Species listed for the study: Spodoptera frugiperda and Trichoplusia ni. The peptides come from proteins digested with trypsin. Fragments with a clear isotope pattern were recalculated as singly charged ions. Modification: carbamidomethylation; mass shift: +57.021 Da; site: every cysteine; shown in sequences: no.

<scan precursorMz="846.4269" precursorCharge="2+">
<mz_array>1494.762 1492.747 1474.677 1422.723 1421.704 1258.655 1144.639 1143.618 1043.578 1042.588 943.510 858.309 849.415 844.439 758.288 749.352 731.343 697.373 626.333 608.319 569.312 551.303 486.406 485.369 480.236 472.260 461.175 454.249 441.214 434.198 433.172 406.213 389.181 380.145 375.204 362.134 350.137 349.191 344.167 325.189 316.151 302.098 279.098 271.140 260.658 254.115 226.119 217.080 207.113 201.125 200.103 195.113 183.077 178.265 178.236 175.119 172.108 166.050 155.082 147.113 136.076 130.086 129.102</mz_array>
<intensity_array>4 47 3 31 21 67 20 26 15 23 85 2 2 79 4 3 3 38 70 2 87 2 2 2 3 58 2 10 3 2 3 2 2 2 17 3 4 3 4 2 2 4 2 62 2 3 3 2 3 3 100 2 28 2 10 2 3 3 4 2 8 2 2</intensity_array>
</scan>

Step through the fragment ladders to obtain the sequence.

Given a precursor m/z of 846.4269 and a charge of 2+, the neutral mass equals 1690.839 Da.

y series, read from the C-terminus, starting from water plus a proton (19.018):
y1 147.113: +128.095 = K
y3 375.204: +228.091 = a gap (could be M + P, or N + N, in either order)
y4 472.260: +97.056 = P
y5 569.312: +97.052 = P
y6 626.333: +57.021 = G
y7 697.373: +71.040 = A
y8 844.439: +147.066 = F
y9 943.510: +99.071 = V
y10 1042.588: +99.078 = V
y11 1143.618: +101.030 = T
y12 1258.655: +115.037 = D
y13 1421.704: +163.049 = Y
y14 1492.747: +71.043 = A
What is left from the last y ion to MH+: 199.10 = a gap (could be A + Q, in either order)

b series, read from the N-terminus, beginning at a proton (1.007):
b2 200.103: +199.096 = a gap (could be A + Q, in either order)
b3 271.140: +71.037 = A
b4 434.198: +163.058 = Y
b 749.352: +315.154 = a gap (residues unknown)

Putting the steps together: {199.096}AYDTVVFAGPP{228.091}K. This is not a full sequence.

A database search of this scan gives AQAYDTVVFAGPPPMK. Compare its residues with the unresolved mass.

AQ weighs 199.096, for the gap of 199.096.
PM weighs 228.093, for the gap of 228.091.
Whole peptide: calculated 1690.839 Da, measured 1690.839.

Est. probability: 0.99
Interpreted peaks: 129.102 y1-H2O+, 130.086 y1-NH3+, 136.076 imm. Y, 147.113 y1+, 155.082 internal-GP, 172.108 a2+, 183.077 b2-NH3+, 195.113 internal-PP, 200.103 b2+, 201.125 internal-TV, 217.080 internal-DT, 226.119 internal-AGP, 254.115 b3-NH3+, 271.140 b3+, 279.098 internal-YD, 316.151 internal-DTV, 350.137 internal-AYD, 362.134 internal-YDT-H2O, 375.204 y3+, 380.145 internal-YDT, 434.198 b4+, 454.249 y4-H2O+, 472.260 y4+, 569.312 y5+, 626.333 y6+, 697.373 y7+, 731.343 b7-H2O+, 749.352 b7+, 844.439 y8+, 943.510 y9+, 1042.588 y10+, 1143.618 y11+, 1258.655 y12+, 1421.704 y13+, 1492.747 y14+